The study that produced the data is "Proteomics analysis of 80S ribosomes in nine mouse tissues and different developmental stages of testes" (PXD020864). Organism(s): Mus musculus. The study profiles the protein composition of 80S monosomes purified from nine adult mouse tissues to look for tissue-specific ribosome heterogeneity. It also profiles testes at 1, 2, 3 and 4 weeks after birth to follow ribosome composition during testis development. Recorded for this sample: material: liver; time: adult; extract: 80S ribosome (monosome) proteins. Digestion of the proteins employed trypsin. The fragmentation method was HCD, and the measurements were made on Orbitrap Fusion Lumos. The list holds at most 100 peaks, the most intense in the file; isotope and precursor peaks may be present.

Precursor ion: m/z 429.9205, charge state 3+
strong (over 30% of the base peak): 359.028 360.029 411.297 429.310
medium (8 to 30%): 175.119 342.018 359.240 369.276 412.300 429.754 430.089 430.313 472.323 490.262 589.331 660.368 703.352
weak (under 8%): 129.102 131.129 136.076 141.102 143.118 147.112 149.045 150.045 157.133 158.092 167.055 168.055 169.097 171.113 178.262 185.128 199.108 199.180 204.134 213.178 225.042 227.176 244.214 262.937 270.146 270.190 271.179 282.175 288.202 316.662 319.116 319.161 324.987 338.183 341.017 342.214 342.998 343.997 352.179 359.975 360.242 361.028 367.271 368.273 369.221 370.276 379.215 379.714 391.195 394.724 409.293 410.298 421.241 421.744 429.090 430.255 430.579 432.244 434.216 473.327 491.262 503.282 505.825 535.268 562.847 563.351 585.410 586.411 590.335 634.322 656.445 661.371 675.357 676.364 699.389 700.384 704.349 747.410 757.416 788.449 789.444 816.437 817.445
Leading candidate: YNRTPALIALR (near certain)
Elemental formula: C58H98N18O15
Precursor mass error: -4.8 ppm
Bond coverage: 10 of 10
Order not shown by the fragments: none
Peak identities: y1 175.119; y2 288.202; y3 359.240; y4 472.323; y5 585.410; y6 656.445; y9++ 505.825; y10++ 562.847; b3 434.216; b4 535.268; b5++ 316.662; b6 703.352; b6++ 352.179; b7 816.437; y1-NH3 158.092; y2-NH3 271.179; y3-NH3 342.214; a6 675.357; Imm-Y 136.076; y3 iso1 360.242; y4 iso1 473.327; y10++ iso1 563.351; y5 iso1 586.411; a6 iso1 676.364; b6 iso1 704.349; b7 iso1 817.445